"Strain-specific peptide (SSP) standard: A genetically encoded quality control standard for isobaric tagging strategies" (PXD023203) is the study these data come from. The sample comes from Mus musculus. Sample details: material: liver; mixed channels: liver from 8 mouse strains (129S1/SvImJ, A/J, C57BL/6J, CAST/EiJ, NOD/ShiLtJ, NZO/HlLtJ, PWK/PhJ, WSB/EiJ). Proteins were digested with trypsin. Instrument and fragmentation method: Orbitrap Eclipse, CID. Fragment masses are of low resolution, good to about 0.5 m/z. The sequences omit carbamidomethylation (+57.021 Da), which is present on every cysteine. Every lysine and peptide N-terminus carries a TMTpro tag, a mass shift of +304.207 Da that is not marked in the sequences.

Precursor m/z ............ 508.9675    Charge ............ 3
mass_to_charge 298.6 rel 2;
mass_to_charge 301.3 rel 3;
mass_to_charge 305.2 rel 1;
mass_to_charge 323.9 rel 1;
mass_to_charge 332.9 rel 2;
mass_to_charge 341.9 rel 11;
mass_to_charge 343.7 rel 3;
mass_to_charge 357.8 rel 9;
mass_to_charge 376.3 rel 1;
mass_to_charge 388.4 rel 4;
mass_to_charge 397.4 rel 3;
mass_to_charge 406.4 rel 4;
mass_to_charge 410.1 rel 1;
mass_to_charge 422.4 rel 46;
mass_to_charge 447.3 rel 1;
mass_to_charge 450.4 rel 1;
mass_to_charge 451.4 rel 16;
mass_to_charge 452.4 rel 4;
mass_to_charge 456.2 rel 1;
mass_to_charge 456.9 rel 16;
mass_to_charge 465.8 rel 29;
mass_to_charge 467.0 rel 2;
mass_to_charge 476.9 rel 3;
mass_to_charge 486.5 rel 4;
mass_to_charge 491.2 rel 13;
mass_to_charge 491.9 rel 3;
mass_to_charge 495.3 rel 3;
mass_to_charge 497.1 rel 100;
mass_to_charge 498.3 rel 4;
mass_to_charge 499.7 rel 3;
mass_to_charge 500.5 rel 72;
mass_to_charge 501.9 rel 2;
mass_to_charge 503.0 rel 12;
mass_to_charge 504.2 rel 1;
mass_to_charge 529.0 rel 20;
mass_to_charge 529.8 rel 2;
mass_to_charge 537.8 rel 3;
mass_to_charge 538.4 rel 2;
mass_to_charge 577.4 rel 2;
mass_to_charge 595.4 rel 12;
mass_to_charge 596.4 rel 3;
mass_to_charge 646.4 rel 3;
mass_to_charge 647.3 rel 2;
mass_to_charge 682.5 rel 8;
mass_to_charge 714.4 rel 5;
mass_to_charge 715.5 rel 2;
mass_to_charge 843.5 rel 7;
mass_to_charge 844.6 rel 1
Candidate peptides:
1. AAGPLESSGK [confident, 99%]
Modifications: only the fixed ones
Molecular formula: C54[13C]14H115N13[15N]4O21
Precursor error: +0.1 ppm
Intensity explained: 60%
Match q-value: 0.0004
From protein: Ribosome-binding protein 1 (Rrbp1, Q99PL5)
Position in protein: 1529-1538
Assignments: 341.9 = y4^2+; 357.8 = b5^2+; 406.4 = y5^2+; 422.4 = b6^2+; 451.4 = y1; 452.4 = y1 13C; 456.9 = b7-H2O^2+; 465.8 = b7^2+; 500.5 = b8-H2O^2+; 529.0 = b9-H2O^2+; 537.8 = b9^2+; 577.4 = y3-H2O; 595.4 = y3; 596.4 = y3 13C; 682.5 = y4; 714.4 = b5; 715.5 = b5 13C; 843.5 = b6; 844.6 = b6 13C